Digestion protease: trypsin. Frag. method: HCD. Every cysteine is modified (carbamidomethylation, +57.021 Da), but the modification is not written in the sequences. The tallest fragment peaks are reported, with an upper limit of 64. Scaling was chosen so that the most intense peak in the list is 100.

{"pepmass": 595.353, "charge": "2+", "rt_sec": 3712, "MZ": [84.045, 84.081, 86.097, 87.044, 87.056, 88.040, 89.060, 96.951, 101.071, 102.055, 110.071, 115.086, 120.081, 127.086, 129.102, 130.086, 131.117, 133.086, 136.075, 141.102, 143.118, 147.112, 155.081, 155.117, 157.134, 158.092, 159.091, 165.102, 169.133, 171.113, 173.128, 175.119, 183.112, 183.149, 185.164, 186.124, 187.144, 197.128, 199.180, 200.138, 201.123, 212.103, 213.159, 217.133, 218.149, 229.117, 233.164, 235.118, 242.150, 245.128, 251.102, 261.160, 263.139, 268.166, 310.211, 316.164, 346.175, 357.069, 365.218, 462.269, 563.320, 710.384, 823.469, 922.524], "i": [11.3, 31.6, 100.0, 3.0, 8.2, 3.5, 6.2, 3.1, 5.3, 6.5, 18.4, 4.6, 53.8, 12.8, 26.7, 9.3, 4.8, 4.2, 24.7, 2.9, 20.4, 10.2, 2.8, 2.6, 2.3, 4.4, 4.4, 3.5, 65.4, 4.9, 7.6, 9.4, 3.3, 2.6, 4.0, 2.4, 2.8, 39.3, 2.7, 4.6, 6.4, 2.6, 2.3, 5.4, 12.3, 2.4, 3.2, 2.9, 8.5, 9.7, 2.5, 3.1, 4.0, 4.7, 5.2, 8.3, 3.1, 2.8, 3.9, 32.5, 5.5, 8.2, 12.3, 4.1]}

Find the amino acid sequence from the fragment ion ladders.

The neutral mass calculated from the precursor m/z 595.353 and charge 2+ is 1188.691 Da.

For the y series, read from the C-terminus and start from water plus a proton (19.018):
y1 147.112: +128.094 = K
y2 218.149: +71.037 = A
y3 365.218: +147.069 = F
y4 462.269: +97.051 = P
y5 563.320: +101.051 = T
y6 710.384: +147.064 = F
y7 823.469: +113.085 = L/I
Difference between MH+ and the last y ion: 366.23 = residues left unassigned

From the N-terminus, the b series, with one proton (1.007) as its origin:
b2 171.113: +170.106 = a gap consistent with A + V, or G + L/I
b3 268.166: +97.053 = P

b 268.166 plus y 823.469 differs from the neutral mass plus two protons by 99.07 = V

The steps fix {170.106}PVLFTPFAK, where a mass stands for residues that they leave open. L is written for L/I.

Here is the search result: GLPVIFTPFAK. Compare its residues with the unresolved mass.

- GL: calculated 170.106, observed 170.106
Total: 1188.691 Da calculated, 1188.691 Da from the precursor.

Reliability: firm, 99%
Assignments:
K-NH3 immonium 84.081
L/I immonium 86.097
F immonium 120.081
y1-H2O 129.102
y1-NH3 130.086
a2 143.118
y1 147.112
int PV-CO 169.133
b2 171.113
int VI-CO 185.164
int PV 197.128
y2-H2O 200.138
y2-NH3 201.123
int VI 213.159
int PF-CO 217.133
y2 218.149
int IF-CO 233.164
int PF 245.128
int IF 261.160
b3 268.166
int LPV 310.211
int PFA 316.164
int FTP 346.175
y3 365.218
y4 462.269
y5 563.320
y6 710.384
y7 823.469